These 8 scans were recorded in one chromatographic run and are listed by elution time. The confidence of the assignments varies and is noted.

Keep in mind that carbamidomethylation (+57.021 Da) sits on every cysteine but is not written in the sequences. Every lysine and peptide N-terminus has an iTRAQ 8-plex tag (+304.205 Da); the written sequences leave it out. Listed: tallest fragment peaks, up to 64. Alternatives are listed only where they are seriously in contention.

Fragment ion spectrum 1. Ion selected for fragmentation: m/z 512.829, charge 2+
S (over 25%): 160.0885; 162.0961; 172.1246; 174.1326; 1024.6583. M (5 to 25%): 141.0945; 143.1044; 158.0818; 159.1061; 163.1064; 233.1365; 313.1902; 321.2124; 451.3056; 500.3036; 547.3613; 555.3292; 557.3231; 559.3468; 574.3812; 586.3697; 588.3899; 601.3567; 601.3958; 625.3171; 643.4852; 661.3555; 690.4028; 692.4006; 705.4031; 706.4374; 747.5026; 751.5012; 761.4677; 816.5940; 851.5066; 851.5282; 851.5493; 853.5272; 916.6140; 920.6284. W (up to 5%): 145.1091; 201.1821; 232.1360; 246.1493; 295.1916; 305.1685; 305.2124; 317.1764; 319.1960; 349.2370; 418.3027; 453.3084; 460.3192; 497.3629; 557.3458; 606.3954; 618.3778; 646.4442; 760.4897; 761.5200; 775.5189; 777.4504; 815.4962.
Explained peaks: none
Top hit: none found
Precursor neutral mass: 1023.643 Da

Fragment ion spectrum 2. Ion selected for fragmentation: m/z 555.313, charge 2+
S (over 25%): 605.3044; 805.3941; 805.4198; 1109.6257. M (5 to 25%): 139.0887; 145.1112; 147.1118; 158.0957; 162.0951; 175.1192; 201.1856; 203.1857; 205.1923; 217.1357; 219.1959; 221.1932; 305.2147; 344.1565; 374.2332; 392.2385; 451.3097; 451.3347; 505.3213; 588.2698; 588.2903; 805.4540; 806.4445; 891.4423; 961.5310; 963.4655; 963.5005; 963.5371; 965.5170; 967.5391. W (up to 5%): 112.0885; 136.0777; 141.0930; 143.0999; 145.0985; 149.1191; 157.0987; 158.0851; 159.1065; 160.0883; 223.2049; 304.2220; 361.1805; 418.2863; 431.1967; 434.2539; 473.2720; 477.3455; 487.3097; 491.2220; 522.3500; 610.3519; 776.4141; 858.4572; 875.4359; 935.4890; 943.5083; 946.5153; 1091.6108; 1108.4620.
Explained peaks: none
Top hit: no reliable match
Precursor neutral mass: 1108.611 Da

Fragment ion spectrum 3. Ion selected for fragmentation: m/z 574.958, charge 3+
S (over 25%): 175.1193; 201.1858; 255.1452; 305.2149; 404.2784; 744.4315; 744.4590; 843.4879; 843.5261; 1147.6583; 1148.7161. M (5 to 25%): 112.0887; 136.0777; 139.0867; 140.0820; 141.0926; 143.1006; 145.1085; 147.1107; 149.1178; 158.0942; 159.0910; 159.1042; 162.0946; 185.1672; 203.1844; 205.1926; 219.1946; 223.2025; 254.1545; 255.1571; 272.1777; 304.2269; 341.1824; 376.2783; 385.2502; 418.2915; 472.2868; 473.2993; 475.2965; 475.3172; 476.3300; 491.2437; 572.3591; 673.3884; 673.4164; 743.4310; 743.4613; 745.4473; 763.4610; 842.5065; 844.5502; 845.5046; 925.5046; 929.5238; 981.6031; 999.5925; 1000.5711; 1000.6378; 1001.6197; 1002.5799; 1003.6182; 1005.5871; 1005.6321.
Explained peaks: none
Top hit: not identified
Precursor neutral mass: 1721.852 Da

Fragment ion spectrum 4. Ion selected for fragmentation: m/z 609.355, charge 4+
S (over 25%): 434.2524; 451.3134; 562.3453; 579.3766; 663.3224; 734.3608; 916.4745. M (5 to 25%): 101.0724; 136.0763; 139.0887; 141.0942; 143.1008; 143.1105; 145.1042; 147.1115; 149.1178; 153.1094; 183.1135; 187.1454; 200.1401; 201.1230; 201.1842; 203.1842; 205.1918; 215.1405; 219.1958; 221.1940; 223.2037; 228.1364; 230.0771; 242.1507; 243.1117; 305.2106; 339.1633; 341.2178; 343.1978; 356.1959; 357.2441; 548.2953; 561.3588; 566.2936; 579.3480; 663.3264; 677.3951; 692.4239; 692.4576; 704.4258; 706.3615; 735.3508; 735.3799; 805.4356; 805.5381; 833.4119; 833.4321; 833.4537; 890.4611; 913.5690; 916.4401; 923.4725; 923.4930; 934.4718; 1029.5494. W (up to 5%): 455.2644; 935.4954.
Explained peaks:
451.3134  y1 +K
579.3766  y2 +Q
692.4576  y3 +I
805.5381  y4 +L
434.2524  b1 +E
548.2953  b2 +N
663.3264  b3 +D
734.3608  b4 +A
833.4321  b5 +V
934.4718  b6 +T
562.3453  y2-NH3
916.4745  b6-H2O
1029.5494  b7-H2O
706.3615  a4
805.4356  a5
341.2178  IQV internal
343.1978  TIQ internal
305.2106  intact tag
Top hit: ENDAVTIQVLNQLIQK, confident
Mods: only the fixed ones
Formula: C93[13C]14H184N28[15N]2O33
From protein: Vacuolar protein sorting-associated protein 35 (VPS35, A0ABI7W6R7)
Precursor neutral mass: 2433.391 Da

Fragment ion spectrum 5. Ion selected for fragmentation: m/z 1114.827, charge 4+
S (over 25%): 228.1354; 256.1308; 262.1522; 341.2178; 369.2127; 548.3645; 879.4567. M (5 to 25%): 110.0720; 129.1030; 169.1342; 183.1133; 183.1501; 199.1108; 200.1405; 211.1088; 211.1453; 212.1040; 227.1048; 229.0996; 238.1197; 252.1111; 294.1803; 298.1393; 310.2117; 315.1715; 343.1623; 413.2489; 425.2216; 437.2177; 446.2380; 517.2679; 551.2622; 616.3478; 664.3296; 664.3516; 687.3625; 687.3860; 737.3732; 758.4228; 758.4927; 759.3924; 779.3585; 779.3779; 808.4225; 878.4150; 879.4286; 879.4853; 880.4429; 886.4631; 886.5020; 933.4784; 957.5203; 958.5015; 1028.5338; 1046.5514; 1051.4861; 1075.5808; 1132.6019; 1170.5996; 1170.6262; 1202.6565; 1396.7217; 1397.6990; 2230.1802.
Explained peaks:
548.3645  y2 +PK
758.4927  y4 +PL
737.3732  b6
808.4225  b7 +A
879.4567  b8 +A
1075.5808  b10 +PV
1132.6019  b11 +G
958.5015  b9-H2O
Top hit: GGGGGFAAPVGGPDGTVPVPMPVPMPMPSPSTPFSYPLPK, tentative
Precursor neutral mass: 4455.279 Da

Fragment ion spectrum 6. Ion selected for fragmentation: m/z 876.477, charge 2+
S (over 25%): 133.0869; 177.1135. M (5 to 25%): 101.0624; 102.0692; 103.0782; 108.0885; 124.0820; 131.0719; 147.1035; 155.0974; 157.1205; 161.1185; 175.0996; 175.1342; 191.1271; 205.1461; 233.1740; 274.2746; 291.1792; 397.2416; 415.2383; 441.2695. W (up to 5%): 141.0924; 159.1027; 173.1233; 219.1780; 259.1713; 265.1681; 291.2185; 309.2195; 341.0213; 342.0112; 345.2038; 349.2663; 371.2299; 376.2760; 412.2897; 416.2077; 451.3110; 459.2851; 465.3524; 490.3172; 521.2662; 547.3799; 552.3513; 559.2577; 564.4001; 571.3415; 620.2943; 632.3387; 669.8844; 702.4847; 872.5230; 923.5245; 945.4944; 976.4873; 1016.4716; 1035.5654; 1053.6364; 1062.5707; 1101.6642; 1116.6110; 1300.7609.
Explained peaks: none
Top hit: no peptide assigned
Precursor neutral mass: 1750.939 Da

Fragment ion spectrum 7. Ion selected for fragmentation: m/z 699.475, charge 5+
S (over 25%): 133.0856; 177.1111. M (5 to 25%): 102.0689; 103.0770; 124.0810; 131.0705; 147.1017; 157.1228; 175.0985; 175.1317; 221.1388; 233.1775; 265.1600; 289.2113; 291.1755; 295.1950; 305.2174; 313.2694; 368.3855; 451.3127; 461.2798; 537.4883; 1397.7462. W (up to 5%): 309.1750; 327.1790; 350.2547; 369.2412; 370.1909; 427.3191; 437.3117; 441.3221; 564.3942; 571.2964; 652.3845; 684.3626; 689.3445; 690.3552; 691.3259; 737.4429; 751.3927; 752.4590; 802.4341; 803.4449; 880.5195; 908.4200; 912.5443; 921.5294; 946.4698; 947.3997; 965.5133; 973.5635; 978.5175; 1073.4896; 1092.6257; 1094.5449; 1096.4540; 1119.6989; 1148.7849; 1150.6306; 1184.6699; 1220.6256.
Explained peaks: none
Top hit: unassigned
Precursor neutral mass: 3492.339 Da

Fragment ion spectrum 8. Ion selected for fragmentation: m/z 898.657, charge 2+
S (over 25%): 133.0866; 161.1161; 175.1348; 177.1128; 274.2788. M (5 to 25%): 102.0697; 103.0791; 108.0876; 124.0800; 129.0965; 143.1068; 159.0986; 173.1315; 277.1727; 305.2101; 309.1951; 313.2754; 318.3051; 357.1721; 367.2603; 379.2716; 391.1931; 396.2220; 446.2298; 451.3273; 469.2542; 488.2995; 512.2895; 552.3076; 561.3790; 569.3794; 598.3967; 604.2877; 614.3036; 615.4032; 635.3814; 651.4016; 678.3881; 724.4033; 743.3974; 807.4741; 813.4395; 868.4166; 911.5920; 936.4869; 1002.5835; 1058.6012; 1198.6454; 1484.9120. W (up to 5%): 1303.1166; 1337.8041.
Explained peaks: none
Top hit: not identified
Precursor neutral mass: 1795.299 Da

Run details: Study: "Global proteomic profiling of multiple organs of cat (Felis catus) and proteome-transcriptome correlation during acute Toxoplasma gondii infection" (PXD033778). Derived from Felis catus. Cats were orally infected with Toxoplasma gondii PRU cysts or given PBS, and six organs were harvested on day 7 post-infection. iTRAQ 8-plex proteomics compared infected and control cats in each organ. Sample details: time: 7 days post-infection. The proteins had been digested by trypsin. Acquired on TripleTOF 5600.